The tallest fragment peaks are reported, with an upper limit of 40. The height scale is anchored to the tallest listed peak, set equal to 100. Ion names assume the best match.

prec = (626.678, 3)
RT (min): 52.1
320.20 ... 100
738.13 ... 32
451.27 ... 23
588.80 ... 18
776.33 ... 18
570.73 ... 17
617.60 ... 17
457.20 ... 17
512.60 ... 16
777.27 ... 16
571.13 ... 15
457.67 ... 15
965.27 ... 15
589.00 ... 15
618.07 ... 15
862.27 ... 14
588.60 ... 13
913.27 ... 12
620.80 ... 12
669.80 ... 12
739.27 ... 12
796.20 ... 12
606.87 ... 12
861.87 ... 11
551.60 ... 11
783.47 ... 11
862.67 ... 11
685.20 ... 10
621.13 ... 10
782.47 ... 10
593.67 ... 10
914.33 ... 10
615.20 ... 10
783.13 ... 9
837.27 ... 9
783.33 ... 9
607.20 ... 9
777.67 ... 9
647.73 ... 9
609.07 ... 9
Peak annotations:
m/z 457.20: y6++ or y10+++
m/z 551.60: b7++
m/z 570.73: y8++
m/z 620.80: parent-H2O+++
m/z 685.20: y10++
m/z 738.13: b4
m/z 739.27: b4 isotope
m/z 776.33: y5
m/z 796.20: b10++
m/z 837.27: b5
m/z 913.27: y6
m/z 965.27: b6
Peptide call: [TMTpro]-FGNDVQHFK[Glutaryl]VLR
Chance of being right: 80%
Precursor neutral mass: 1877.012 Da

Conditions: The biological material was derived from Homo sapiens. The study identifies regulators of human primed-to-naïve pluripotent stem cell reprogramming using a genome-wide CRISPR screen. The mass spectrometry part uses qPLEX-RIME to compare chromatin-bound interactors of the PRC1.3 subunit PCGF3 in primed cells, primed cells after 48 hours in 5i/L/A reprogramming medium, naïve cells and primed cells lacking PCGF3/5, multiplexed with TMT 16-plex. The peptides come from proteins digested with trypsin. Spectra were recorded on Orbitrap Fusion Lumos using CID fragmentation. The fragment scans are low resolution (about ±0.5 m/z).